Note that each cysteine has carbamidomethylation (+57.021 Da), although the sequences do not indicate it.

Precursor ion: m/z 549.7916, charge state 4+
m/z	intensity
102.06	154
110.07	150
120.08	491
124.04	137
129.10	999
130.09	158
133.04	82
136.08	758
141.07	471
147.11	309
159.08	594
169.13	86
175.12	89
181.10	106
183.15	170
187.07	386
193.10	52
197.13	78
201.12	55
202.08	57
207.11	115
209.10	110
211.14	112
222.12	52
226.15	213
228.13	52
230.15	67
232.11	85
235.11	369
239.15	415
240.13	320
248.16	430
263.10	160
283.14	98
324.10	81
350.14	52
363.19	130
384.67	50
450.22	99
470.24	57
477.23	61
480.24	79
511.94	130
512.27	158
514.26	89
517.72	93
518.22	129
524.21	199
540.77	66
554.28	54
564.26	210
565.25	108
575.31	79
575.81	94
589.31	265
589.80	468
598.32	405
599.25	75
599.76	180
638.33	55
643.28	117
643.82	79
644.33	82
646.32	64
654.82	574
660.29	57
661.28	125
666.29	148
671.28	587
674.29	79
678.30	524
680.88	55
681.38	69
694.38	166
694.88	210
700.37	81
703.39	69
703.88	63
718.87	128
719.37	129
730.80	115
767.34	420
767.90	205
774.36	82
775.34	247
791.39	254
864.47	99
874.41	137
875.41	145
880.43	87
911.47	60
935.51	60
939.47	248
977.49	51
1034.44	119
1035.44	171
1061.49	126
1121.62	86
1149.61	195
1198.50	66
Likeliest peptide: QKPVEMSRPAAPLLNSNSEK (0.90)
Chemical formula: C93H158N28O31S | Bonds covered: 7 of 19 | Precursor neutral mass: 2195.137 Da | Order not fixed by the main ion series: Q1-A11, P12-L13, S18-E19
Peak labels:
102.06 imm(E)
120.08 b2-H2O 2+
129.10 y1-H2O
130.09 y1-NH3
147.11 y1
239.15 b2-H2O
240.13 b2-NH3
363.19 y3
470.24 b8-NH3 2+
477.23 y4
554.28 b10-NH3 2+
564.26 y5
589.31 b11-H2O 2+
589.80 b11-NH3 2+
598.32 b11 2+
638.33 b12-NH3 2+
660.29 y6-H2O
661.28 y6-NH3
678.30 y6
694.38 b13-H2O 2+
694.88 b13-NH3 2+
703.39 b13 2+
774.36 y7-NH3
791.39 y7
939.47 b8-NH3
Apparently also in the isolation window: GEDFYCVTCHETK, 3+, precursor 549.23. Ions: b2 187.07, y2 248.16, y4 514.26, y5 674.29, y6 775.34, y7 874.41, y8 1034.44

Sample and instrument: Organism(s): Mus musculus. Experimental condition: genotype: wild type; material: lung; extract: integral membrane fraction (carbonate-extracted); time: adult. Digestion: trypsin.